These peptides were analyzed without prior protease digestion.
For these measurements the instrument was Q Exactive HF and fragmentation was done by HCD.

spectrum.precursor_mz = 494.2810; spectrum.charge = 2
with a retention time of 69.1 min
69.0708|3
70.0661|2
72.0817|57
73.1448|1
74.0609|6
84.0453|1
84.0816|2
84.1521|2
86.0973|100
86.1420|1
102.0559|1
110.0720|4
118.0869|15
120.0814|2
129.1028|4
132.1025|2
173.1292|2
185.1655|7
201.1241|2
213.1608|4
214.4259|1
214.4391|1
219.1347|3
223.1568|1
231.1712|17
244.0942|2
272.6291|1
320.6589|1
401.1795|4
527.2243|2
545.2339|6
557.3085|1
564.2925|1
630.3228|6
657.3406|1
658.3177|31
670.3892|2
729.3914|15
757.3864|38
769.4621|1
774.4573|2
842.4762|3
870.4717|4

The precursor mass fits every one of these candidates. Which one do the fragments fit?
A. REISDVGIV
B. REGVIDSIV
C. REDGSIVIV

C

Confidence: 99%
Fragment annotation: imm L/I 86.0973 | imm V 72.0817 | b7 757.3864 | b6 658.3177 | y2 231.1712 | a7 729.3914 | y1 118.0869 | b5 545.2339 | a6 630.3228 | b8 870.4717 | y2-18 213.1608 | b3 401.1795 | a8 842.4762 | int. SI 201.1241 | int. SI-28 173.1292 | b5-18 527.2243 | imm E 102.0559 | b6-18^2+ 320.6589 | imm E-18 84.0453